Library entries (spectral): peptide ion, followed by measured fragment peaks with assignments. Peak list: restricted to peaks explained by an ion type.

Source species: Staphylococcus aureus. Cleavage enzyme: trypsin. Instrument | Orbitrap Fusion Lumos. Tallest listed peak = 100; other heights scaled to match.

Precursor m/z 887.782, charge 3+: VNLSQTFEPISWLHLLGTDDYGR
120.080   37 = imm(F)
136.075   62 = imm(Y)
175.119   40 = y(1)
214.118   78 = b(2)
327.202   27 = b(3)
378.167   35 = internal-TFE
395.203   41 = y(3)
783.324   72 = y(7)
871.951   49 = y(15)++
896.413   59 = y(8)
1009.486   69 = y(9)
1146.558   100 = y(10)
1259.651   39 = y(11)
1532.777   43 = y(13)
1742.886   65 = y(15)
Chance of being right: 0.99

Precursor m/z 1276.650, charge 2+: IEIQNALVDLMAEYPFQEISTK
215.139   11 = a(2)
242.150   9 = internal-IQ
243.109   9 = internal-QN
243.134   23 = b(2)
299.170   7 = internal-NAL
356.221   7 = b(3)
371.193   14 = internal-EIQ
373.185   15 = internal-PFQ
427.231   11 = internal-IQNA
448.281   11 = y(4)
502.231   29 = internal-PFQE
577.321   13 = y(5)
652.327   12 = b(6)-NH3
669.360   19 = b(6)
688.346   9 = y(6)-NH3
705.371   9 = y(6)
765.426   9 = b(7)-NH3
931.494   13 = y(8)-H2O
949.500   100 = y(8)
1112.552   24 = y(9)
1241.601   23 = y(10)
1312.658   41 = y(11)
1671.802   28 = y(14)
Chance of being right: 0.99

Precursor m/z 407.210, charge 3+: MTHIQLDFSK
110.071   37 = imm(H)
120.080   39 = imm(F)
129.102   40 = y(1)-H2O
130.086   25 = y(1)-NH3
147.113   44 = y(1)
211.118   12 = internal-TH-CO
216.134   23 = y(2)-H2O
221.102   19 = internal-TH-H2O
223.155   14 = internal-HI-CO
229.117   8 = internal-LD
234.145   73 = y(2)
235.107   18 = internal-FS
239.114   100 = internal-TH
242.149   15 = internal-IQ
251.150   12 = internal-HI
352.147   17 = b(3)-H2O
352.197   27 = internal-THI
370.155   41 = b(3)
381.214   58 = y(3)
483.241   16 = b(4)
494.265   13 = y(8)++
496.242   51 = y(4)
609.325   37 = y(5)
611.297   11 = b(5)
719.373   17 = y(6)-H2O
720.358   50 = y(6)-NH3
737.387   22 = y(6)
850.467   60 = y(7)
Chance of being right: 0.99